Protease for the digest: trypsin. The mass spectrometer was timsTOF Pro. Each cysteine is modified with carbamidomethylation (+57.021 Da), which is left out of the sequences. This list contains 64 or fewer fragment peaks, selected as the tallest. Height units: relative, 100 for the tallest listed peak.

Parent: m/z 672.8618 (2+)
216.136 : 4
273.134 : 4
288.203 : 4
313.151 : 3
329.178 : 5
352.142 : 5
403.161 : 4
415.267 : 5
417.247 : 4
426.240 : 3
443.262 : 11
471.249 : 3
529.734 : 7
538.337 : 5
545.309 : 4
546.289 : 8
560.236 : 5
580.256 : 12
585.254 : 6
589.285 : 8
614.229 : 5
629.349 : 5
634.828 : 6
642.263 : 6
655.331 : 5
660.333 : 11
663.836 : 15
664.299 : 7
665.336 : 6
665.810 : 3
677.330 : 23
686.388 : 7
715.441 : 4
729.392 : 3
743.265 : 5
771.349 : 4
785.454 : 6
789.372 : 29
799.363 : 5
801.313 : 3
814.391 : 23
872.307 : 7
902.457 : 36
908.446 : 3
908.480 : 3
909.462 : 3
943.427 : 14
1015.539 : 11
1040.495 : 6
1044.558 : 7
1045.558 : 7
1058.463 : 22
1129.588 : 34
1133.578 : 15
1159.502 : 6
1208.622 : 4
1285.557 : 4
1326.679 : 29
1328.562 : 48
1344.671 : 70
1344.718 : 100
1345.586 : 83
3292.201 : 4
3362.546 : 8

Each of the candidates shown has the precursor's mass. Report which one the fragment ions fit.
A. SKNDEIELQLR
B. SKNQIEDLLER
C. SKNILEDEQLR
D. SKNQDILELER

Chosen: C (SKNILEDEQLR). How many b and y ions match? 5 for A, 5 for B, 10 for C and 6 for D.

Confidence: 98%
Assigned peaks:
* 1344.718 = p
* 902.457 = y7
* 1129.588 = y9
* 789.372 = y6
* 660.333 = y5
* 1015.539 = y8
* 443.262 = b4
* 1040.495 = b9-NH3
* 629.349 = y10^2
* 538.337 = b5-H2O
* 415.267 = a4
* 216.136 = b2
* 771.349 = y6-H2O
* 545.309 = y4
* 288.203 = y2
* 471.249 = internal-ILED
* 313.151 = b3-NH3
* 426.240 = b4-NH3